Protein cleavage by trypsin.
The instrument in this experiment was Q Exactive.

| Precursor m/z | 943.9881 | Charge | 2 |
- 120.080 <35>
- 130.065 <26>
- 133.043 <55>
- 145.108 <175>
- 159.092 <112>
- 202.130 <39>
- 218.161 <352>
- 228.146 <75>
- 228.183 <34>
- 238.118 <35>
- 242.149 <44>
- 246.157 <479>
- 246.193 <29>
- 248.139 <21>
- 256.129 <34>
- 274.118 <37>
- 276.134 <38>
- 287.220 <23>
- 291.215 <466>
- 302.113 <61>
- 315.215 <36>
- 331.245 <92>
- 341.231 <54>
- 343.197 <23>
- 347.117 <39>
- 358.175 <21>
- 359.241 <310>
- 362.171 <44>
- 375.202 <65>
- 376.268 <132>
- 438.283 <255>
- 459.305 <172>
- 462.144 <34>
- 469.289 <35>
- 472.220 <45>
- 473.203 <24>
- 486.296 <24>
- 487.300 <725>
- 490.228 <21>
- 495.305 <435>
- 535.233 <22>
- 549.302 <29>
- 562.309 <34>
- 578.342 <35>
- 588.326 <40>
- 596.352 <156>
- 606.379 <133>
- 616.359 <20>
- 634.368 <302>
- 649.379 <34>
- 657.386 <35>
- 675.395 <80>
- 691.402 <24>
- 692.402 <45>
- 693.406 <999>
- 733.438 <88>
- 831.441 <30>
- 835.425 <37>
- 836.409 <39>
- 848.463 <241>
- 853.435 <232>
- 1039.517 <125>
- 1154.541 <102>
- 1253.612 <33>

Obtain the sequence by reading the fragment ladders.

Taking the precursor at m/z 943.9881 with its charge of 2+, we get a neutral mass of 1885.962 Da.

Start at 19.018 (water plus a proton) and follow the y series from the C-terminus:
y1 291.215: +272.197 = K(+144.10)
y2 438.283: +147.068 = F
y3 495.305: +57.022 = G
y4 596.352: +101.047 = T
y5 693.406: +97.054 = P
y6 853.435: +160.029 = C(+57.02)
y7 1039.517: +186.082 = W
y8 1154.541: +115.024 = D
y9 1253.612: +99.071 = V
Step from the final y ion to the whole peptide (MH+): 633.36 = a gap, left open

b-ion ladder, read starting at the N-terminus, from a single proton (1.007):
b1 246.157: +245.150 = T with the terminal +144.10
b2 359.241: +113.084 = L/I
b3 487.300: +128.059 = Q
b4 634.368: +147.068 = F
b5 733.438: +99.070 = V
b6 848.463: +115.025 = D

Calculated mass 1885.964 Da; matched peptide [+144.1021]-TIQFVDWC[+57.0215]PTGFK[+144.1021]. Note that the steps do not separate L from I.

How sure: very high
Peak assignments: y5 at 693.41, b3 at 487.30, b1 at 246.16, y1 at 291.22, y3 at 495.31, a1 at 218.16, b2 at 359.24, b4 at 634.37, y2 at 438.28, b6 at 848.46, y6 at 853.44, cleaved tag at 145.11, a3 at 459.31, y4 at 596.35, y7 at 1039.52, Imm-W at 159.09, y8 at 1154.54, a2 at 331.25, b5 at 733.44, y5-H2O at 675.40, int QFV at 375.20, int DW at 302.11, Imm-C(cam) at 133.04, b2-H2O at 341.23, int IQ at 242.15, int FVD at 362.17, y6-NH3 at 836.41, int WC[+57.0215] at 347.12, int QF at 276.13, int DW-CO at 274.12, y6-H2O at 835.43, int PTG-H2O at 238.12, b3-H2O at 469.29, Imm-F at 120.08, y4-H2O at 578.34, int PTG at 256.13, int DWC[+57.0215] at 462.14, y9 at 1253.61, b6-NH3 at 831.44, int QF-CO at 248.14, int QFVD at 490.23, b4-H2O at 616.36